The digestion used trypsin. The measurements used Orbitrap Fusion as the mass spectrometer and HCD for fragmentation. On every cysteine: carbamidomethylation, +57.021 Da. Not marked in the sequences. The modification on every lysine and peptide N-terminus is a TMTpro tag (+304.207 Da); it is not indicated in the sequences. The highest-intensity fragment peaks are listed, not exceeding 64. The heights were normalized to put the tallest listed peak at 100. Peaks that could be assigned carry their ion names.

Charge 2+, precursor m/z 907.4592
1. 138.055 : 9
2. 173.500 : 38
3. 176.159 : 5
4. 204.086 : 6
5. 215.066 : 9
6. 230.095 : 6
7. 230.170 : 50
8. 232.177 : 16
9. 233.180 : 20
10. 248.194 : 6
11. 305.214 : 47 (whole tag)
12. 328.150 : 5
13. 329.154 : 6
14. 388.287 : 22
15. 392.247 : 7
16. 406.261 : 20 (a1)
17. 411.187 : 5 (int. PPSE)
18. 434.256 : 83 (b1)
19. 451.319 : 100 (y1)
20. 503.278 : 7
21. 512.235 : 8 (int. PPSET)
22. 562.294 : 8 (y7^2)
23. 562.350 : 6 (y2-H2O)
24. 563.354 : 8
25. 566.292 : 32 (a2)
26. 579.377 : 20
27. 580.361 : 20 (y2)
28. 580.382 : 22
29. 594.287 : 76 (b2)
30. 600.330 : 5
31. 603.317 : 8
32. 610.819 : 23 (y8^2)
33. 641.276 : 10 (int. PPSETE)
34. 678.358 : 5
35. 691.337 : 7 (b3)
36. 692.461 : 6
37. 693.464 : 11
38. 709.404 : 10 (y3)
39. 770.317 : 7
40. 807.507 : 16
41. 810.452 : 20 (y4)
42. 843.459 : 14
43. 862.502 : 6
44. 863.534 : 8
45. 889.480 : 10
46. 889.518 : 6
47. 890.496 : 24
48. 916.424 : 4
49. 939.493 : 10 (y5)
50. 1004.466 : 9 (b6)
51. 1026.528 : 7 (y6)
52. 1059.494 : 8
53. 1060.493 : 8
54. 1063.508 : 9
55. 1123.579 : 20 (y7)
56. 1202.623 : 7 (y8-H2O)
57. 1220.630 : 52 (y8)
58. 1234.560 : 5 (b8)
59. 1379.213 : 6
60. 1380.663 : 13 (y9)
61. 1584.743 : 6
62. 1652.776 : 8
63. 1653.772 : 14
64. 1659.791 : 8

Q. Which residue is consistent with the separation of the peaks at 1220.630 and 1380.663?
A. Gap: 160.033 | Match: cysteine (C) with carbamidomethylation | Residue mass: 160.031

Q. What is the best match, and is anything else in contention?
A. ECPPSETEEK
Confidence: almost certain

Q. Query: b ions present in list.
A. b1, b2, b3, b6 and b8.

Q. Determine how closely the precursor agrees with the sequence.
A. Expected m/z 907.4603; deviation -1.2 ppm.

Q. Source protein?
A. Malonyl-CoA decarboxylase, mitochondrial (Mlycd, Q920F5), residues 270 to 279.

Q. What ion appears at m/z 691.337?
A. The peak at m/z 691.337 is assigned to b3, which represents the first 3 residues (ECP), charge 1+.